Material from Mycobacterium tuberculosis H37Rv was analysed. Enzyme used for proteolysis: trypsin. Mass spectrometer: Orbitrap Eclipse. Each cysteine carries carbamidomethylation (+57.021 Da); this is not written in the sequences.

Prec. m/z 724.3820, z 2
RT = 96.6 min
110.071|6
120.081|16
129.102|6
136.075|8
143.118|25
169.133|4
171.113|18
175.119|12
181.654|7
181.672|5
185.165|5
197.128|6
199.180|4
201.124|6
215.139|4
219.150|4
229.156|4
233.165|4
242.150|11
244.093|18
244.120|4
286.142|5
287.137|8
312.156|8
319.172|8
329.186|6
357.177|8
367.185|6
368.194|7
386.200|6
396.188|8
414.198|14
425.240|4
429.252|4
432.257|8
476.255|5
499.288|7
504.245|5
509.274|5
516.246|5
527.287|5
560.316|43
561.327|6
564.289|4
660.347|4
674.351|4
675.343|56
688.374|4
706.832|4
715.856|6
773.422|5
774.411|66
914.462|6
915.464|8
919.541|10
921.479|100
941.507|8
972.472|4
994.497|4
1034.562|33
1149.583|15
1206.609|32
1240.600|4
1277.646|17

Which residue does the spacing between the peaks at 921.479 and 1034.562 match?
The distance between the peaks is 113.083, which fits the residue mass of leucine or isoleucine (L/I), 113.084.

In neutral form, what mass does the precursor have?
Taking the proton mass 1.00728 off the m/z and then multiplying by 2 gives 1446.749 Da.

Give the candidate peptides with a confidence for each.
{"GLAGDLFVDGALGSR": 0.99}

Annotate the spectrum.
175.119 is y1 +R; 319.172 is y3 +GS; 432.257 is y4 +L; 560.316 is y6 +GA; 675.343 is y7 +D; 774.411 is y8 +V; 921.479 is y9 +F; 1034.562 is y10 +L; 1149.583 is y11 +D; 1206.609 is y12 +G; 1277.646 is y13 +A; 171.113 is b2 +GL; 242.150 is b3 +A; 414.198 is b5 +GD; 527.287 is b6 +L; 674.351 is b7 +F; 773.422 is b8 +V; 396.188 is b5-H2O; 509.274 is b6-H2O; 143.118 is a2; 386.200 is a5; 499.288 is a6; 244.093 is int AGD; 286.142 is int GDL; 357.177 is int LAGD; 120.081 is Imm-F

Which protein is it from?
Conserved protein (Rv2052c, O53494), residues 262 to 276.

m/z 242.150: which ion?
Identity of m/z 242.150: b3 - the first 3 residues (GLA), charge 1+.

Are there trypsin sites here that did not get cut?
The peptide contains none.

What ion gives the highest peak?
The annotation at m/z 921.479 is y9, which stands for the last 9 residues (FVDGALGSR), charge 1+.